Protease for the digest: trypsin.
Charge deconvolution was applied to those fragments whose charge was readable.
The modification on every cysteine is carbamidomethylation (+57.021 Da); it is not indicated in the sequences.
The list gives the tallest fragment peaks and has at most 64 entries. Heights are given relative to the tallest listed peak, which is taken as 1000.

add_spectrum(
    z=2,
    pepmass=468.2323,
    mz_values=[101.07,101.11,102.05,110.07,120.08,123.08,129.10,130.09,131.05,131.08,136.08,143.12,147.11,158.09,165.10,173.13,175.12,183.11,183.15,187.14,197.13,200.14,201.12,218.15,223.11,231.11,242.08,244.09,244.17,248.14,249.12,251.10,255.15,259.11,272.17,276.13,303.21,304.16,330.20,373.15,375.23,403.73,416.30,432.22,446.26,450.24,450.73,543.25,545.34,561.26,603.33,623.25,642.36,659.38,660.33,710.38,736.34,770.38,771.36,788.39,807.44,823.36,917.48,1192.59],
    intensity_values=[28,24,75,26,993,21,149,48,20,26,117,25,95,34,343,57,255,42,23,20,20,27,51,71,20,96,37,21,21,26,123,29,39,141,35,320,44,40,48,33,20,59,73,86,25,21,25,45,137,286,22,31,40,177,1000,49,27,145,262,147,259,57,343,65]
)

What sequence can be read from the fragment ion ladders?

The neutral mass is 934.450 Da for the 2+ precursor at m/z 468.2323.

Take water plus a proton (19.018) as the start and read the y series from the C-terminus:
y1 175.12: +156.10 = R
y2 304.16: +129.04 = E
y3 432.22: +128.06 = Q
y4 561.26: +129.04 = E
y5 660.33: +99.07 = V
y6 788.39: +128.06 = Q
Taking the last y ion from MH+ leaves 147.07 = F

The peptide matched here is FQVEQER; its mass is calculated as 934.451 Da.

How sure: 0.99
Marked peaks:
660.33,y(5)
120.08,imm(F)
276.13,b(2)
561.26,y(4)
771.36,y(6)-NH3
175.12,y(1)
788.39,y(6)
770.38,y(6)-H2O
259.11,b(2)-NH3
432.22,y(3)
102.05,imm(E)
543.25,y(4)-H2O
304.16,y(2)
158.09,y(1)-NH3
101.07,imm(Q)
248.14,a(2)